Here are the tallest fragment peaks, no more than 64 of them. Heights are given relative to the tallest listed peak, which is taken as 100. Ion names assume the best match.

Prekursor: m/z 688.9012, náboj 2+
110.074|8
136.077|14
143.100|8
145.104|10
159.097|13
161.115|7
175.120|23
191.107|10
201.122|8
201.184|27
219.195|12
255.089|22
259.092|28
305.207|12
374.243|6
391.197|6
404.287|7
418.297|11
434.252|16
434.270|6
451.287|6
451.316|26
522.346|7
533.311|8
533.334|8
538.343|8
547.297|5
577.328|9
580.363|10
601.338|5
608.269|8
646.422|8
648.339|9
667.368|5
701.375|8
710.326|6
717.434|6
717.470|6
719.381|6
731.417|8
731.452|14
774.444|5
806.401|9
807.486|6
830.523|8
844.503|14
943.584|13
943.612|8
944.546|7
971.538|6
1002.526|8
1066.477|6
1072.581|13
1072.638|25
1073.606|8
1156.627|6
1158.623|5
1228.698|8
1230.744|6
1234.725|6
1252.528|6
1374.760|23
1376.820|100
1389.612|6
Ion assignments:
- 175.120: y1 +R
- 547.297: y4 +LMQ
- 731.417: y6 +AI
- 844.503: y7 +I
- 943.584: y8 +V
- 434.252: b1 +[+304.2054]-E
- 533.334: b2 +V
- 717.434: b4 +IA
- 830.523: b5 +I
- 943.612: b6 +L
- 1376.820: prec
Rank 1: [+304.2054]-EVIAILMQR
Confidence in the match: 90%
Other contenders: n/a
PTMs: an iTRAQ 8-plex tag on the N-terminus | Formula: C54[13C]7H109N16[15N]O16S | Calculated mass: 1375.8164 Da | Error: -20.7 ppm | Intensity explained: 28% | Bonds covered: 7 of 8 | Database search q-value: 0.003 | Neutral mass: 1375.788 Da

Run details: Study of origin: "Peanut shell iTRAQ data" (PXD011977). The sample originates from Arachis hypogaea. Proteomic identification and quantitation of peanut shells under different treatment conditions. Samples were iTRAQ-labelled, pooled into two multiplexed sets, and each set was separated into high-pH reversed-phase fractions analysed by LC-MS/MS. Sample conditions: run type: fraction series; material: shell; extract: high-pH reversed-phase peptide fraction; itraq channels: mixed treatment conditions. The sample was digested using trypsin. The data come from TripleTOF 5600.